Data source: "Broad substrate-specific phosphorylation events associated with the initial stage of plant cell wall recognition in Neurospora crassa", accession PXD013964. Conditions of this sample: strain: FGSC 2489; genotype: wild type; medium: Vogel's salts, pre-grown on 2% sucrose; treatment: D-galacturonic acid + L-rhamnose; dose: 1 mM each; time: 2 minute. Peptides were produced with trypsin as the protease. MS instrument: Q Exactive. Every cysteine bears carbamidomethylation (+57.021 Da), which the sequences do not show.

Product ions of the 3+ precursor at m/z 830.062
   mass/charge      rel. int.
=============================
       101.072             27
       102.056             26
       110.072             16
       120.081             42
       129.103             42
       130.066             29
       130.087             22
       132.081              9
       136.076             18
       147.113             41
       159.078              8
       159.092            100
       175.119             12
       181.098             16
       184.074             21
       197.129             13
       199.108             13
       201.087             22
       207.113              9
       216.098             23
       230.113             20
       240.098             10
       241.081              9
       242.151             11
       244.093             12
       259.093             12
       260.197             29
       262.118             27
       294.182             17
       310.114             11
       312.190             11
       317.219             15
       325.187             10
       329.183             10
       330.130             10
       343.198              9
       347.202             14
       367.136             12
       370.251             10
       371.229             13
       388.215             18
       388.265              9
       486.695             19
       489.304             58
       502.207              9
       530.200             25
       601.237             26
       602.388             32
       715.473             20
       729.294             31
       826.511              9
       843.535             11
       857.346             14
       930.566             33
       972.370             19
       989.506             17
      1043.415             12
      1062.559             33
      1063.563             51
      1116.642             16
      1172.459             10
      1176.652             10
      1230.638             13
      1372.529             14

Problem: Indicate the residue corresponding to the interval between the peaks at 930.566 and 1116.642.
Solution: The gap comes to 186.076. The residue that fits is tryptophan (W), residue mass 186.079.

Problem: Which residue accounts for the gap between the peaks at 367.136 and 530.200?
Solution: The difference is 163.064, which corresponds to tyrosine (Y), residue mass 163.063.

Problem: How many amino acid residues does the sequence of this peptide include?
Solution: 22 amino acid residues.

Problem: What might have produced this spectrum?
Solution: DGHGYAQQDAEEAWSQILTQLK [confident]

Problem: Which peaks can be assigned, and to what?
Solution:
| m/z | ion |
|---|---|
| 159.092 | W immonium |
| 489.304 | y4 |
| 129.103 | y1-H2O |
| 147.113 | y1 |
| 930.566 | y8 |
| 602.388 | y5 |
| 729.294 | b7 |
| 260.197 | y2 |
| 101.072 | Q immonium |
| 601.237 | b6 |
| 102.056 | E immonium |
| 530.200 | b5 |
| 216.098 | int(SQ) |
| 130.087 | y1-NH3 |
| 201.087 | int(AE) |
| 184.074 | b4^2 |
| 715.473 | y6 |
| 230.113 | int(TQ) |
| 486.695 | b9^2 |
| 972.370 | b9 |
| 136.076 | Y immonium |
| 1116.642 | y9 |
| 110.072 | H immonium |
| 1372.529 | b13 |
| 857.346 | b8 |
| 371.229 | y3-NH3 |
| 1043.415 | b10 |
| 367.136 | b4 |
| 259.093 | int(EE) |
| 244.093 | int(QD) |
| 242.151 | int(QI) |
| 310.114 | b3 |
| 843.535 | y7 |
| 330.130 | int(AEE) |
| 325.187 | int(LTQ-H2O) |
| 1172.459 | b11 |
| 329.183 | int(SQI) |
| 241.081 | int(EE-H2O) |
| 502.207 | a5 |
| 826.511 | y7-NH3 |
| 343.198 | int(LTQ) |

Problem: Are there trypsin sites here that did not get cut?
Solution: None present.

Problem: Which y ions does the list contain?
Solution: y1, y2, y4, y5, y6, y7, y8 and y9.